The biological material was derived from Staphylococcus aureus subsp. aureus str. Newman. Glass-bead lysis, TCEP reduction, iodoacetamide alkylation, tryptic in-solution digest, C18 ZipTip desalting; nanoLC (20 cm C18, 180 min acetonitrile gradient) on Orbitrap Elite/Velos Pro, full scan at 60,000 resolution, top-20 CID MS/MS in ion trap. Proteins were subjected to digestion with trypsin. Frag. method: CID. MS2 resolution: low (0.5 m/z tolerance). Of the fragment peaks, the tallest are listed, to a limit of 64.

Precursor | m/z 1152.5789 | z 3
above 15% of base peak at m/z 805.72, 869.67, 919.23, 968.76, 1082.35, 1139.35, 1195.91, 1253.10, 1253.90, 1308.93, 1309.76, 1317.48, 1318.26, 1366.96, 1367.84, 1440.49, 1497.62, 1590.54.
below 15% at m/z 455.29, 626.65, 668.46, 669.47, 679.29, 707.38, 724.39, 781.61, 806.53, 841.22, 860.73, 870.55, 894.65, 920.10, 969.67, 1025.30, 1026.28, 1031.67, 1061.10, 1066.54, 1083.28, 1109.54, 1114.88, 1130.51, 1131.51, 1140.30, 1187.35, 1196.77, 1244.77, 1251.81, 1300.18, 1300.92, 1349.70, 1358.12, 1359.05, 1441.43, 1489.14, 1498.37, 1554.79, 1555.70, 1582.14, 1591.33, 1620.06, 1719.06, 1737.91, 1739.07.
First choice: IYADNFVQDLNNLVVGANEDGYHLINVNVGR(+10), probability 99%
Mass error: +0.1 ppm
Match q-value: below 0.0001
Precursor neutral mass: 3454.715 Da
Order not shown by the fragments: I1-Y2, N18-D20, G21-Y22, N26-V27, N28-R31
Peaks accounted for: 455.29 y4; 626.65 y11++; 668.46 y6; 669.47 y6 13C; 707.38 b6-NH3; 724.39 b6; 781.61 y7; 805.72 y14++; 841.22 y15++; 869.67 y16++; 894.65 y8; 919.23 y17++; 968.76 y18++; 1025.30 y19++; 1031.67 y9; 1066.54 b9; 1082.35 y20++; 1139.35 y21++; 1195.91 y22++; 1251.81 y11; 1253.10 y23++; 1317.48 y24++; 1349.70 y12-NH3; 1358.12 y25-H2O++ or y25-NH3++; 1366.96 y25++ or y12; 1440.49 y26++; 1497.62 y27++; 1554.79 y28++; 1590.54 y29++; 1620.06 b14; 1719.06 b15; 1737.91 y16; 1739.07 y16 13C